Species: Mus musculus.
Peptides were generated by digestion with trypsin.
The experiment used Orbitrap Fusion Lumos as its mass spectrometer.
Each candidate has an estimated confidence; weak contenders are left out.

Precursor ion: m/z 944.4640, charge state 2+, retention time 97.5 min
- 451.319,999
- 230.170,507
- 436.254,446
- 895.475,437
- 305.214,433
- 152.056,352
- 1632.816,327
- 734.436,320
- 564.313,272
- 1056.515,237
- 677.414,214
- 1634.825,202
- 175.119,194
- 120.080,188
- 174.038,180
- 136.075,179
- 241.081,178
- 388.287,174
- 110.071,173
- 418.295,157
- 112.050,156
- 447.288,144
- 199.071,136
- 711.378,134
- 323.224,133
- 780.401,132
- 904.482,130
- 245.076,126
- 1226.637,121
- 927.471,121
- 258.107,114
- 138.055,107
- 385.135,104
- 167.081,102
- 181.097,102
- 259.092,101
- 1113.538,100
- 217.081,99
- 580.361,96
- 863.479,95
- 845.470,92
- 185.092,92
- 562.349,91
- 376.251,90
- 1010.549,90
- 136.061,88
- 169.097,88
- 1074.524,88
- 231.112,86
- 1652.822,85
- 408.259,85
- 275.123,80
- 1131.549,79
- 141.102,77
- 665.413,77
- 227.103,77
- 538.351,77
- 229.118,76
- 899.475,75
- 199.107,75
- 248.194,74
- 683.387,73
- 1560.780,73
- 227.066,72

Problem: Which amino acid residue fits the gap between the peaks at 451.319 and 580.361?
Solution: Gap 129.042: glutamate (E), residue mass 129.043.

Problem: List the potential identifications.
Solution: [+304.2071]-MQFS[+79.9663]FEGPEK[+304.2071] [very high]

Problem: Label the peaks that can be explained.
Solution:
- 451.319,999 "y1"
- 230.170,507 "n/a"
- 436.254,446 "b1"
- 895.475,437 "p-H3PO4++"
- 305.214,433 "tag ion"
- 152.056,352 "n/a"
- 1632.816,327 "n/a"
- 734.436,320 "y4"
- 564.313,272 "b2"
- 1056.515,237 "b6-H3PO4"
- 677.414,214 "y3"
- 1634.825,202 "n/a"
- 175.119,194 "n/a"
- 120.080,188 "imm(F)"
- 174.038,180 "n/a"
- 136.075,179 "n/a"
- 241.081,178 "n/a"
- 388.287,174 "n/a"
- 110.071,173 "n/a"
- 418.295,157 "n/a"
- 112.050,156 "n/a"
- 447.288,144 "n/a"
- 199.071,136 "n/a"
- 711.378,134 "b3"
- 323.224,133 "n/a"
- 780.401,132 "b4-H3PO4"
- 904.482,130 "n/a"
- 245.076,126 "n/a"
- 1226.637,121 "y8-H3PO4"
- 927.471,121 "b5-H3PO4"
- 258.107,114 "n/a"
- 138.055,107 "n/a"
- 385.135,104 "n/a"
- 167.081,102 "n/a"
- 181.097,102 "n/a"
- 259.092,101 "n/a"
- 1113.538,100 "b7-H3PO4"
- 217.081,99 "n/a"
- 580.361,96 "y2"
- 863.479,95 "y5"
- 845.470,92 "y5-H2O"
- 185.092,92 "n/a"
- 562.349,91 "y2-H2O"
- 376.251,90 "n/a"
- 1010.549,90 "y6"
- 136.061,88 "n/a"
- 169.097,88 "n/a"
- 1074.524,88 "n/a"
- 231.112,86 "n/a"
- 1652.822,85 "n/a"
- 408.259,85 "a1"
- 275.123,80 "n/a"
- 1131.549,79 "n/a"
- 141.102,77 "n/a"
- 665.413,77 "n/a"
- 227.103,77 "internal-PE"
- 538.351,77 "n/a"
- 229.118,76 "n/a"
- 899.475,75 "n/a"
- 199.107,75 "internal-PE-CO"
- 248.194,74 "n/a"
- 683.387,73 "a3"
- 1560.780,73 "n/a"
- 227.066,72 "n/a"

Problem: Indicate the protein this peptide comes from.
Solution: IQ motif and SEC7 domain-containing protein 1 (Iqsec1, Q8R0S2), residues 176 to 185.

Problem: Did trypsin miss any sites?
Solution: None present.